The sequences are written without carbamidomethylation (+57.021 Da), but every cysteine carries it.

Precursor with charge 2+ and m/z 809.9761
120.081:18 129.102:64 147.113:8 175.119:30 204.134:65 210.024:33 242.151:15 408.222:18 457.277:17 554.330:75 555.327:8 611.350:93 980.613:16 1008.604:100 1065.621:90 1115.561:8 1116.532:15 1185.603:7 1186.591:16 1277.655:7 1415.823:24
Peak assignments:
mz,ion
147.113,y(1)
204.134,y(2)
457.277,y(5)
554.330,y(6)
611.350,y(7)
1008.604,b(9)
1065.621,b(10)
1415.823,b(14)
129.102,y(1)-H2O
980.613,a(9)
408.222,int. PPGVG
Assignment: IRGPVLCLVGPPGVGK (probable, 90%)
Formula: C73H127N21O18S
Calculated mass: 1617.9389 Da
Mass error: -0.8 ppm
Bond coverage: 5 of 15
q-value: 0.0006
Protein match: Lon protease (lon-II, Q88KI8)
Taxon: Pseudomonas putida
Observed mass: 1617.938 Da

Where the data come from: The sample was prepared from Pseudomonas putida KT2440. The sample: strain: PaW85 (KT2440 isogenic); material: whole cells; genotype: truA deletion; medium: M9 glucose + casamino acids; time: mid-log phase. The digest was prepared with trypsin. The instrument was LTQ Orbitrap XL.